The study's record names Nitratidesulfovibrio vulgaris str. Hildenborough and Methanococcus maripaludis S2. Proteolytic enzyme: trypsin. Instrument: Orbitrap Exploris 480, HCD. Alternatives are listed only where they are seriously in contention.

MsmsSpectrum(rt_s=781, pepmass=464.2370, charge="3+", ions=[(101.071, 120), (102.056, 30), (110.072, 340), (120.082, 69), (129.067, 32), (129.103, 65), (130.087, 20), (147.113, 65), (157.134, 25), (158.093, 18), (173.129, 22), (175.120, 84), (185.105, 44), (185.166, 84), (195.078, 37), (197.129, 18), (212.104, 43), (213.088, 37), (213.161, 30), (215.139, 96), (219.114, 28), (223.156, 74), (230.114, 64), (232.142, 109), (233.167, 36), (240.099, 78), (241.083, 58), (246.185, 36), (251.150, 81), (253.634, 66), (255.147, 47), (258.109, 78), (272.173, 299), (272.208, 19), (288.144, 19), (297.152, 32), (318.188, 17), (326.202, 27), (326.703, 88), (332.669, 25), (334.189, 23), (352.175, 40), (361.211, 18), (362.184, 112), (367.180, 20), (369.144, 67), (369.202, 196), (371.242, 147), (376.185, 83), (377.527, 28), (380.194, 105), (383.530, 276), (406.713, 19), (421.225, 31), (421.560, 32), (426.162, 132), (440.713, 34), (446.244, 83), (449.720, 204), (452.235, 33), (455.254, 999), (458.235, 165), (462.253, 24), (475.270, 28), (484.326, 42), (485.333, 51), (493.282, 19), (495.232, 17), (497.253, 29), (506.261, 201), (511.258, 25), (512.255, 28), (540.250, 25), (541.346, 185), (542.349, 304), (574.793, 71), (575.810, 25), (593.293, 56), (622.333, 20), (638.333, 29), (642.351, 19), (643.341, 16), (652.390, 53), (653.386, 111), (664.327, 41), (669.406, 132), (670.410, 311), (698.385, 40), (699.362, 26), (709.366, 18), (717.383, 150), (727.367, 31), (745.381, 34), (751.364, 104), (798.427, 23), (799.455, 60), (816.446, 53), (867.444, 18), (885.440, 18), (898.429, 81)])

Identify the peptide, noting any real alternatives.
1) ELHLFSASHHGR - 90%

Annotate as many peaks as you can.
110.072 H immonium, 383.530 y10^3, 449.720 y8^2, 506.261 y4, 369.202 y3, 458.235 parent-H2O^3, 362.184 b3-H2O, 232.142 y2, 380.194 b3, 751.364 y7, 215.139 a2, 175.120 y1, 376.185 y7^2, 898.429 y8, 574.793 y10^2, 120.082 F immonium, 253.634 y4^2, 593.293 y5, 185.105 y3^2, 664.327 y6, 352.175 y3-NH3, 440.713 y8-H2O^2, 297.152 y5^2, 421.560 y11^3 isotope, 421.225 y11^3, 102.056 a1, 497.253 y9-H2O^2, 475.270 b4-H2O, 332.669 y6^2, 798.427 b7, 367.180 y7-H2O^2, 622.333 b5-H2O, 288.144 y5-H2O^2, 493.282 b4, 709.366 b6-H2O, 885.440 b8, 867.444 b8-H2O, 158.093 y1-NH3
Probable co-eluting peptide: QEQGLVPR/2 at m/z 463.76, with 258.109 b2, 272.173 y2, 371.242 y3, 484.326 y4, 541.346 y5, 669.406 y6